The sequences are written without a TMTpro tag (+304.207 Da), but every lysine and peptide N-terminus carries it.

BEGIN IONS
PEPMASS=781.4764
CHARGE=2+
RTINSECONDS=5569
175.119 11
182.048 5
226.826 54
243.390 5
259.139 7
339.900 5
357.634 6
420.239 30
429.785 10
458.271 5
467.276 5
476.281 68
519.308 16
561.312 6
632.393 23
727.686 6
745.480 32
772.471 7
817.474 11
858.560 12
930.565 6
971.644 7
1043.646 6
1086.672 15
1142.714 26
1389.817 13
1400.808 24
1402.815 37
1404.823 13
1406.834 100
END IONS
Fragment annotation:
175.119 → y1 +R
476.281 → y4 +SIT
817.474 → y7 +LLD
930.565 → y8 +I
1043.646 → y9 +I
1142.714 → y10 +V
420.239 → b1 +D
519.308 → b2 +V
632.393 → b3 +I
745.480 → b4 +I
858.560 → b5 +L
971.644 → b6 +L
1086.672 → b7 +D
259.139 → y2-NH3
458.271 → y4-H2O
772.471 → precursor-H2O++
Candidate sequences:
  DVIILLDSITR	secure, 99%
Calculated mass: 1560.9411 Da; Share of listed intensity explained: 49%; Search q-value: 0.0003; Neutral mass: 1560.938 Da; Residues the ladder does not order: S8-T10

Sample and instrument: Proteins were cut into peptides with trypsin. The data come from Orbitrap Fusion Lumos.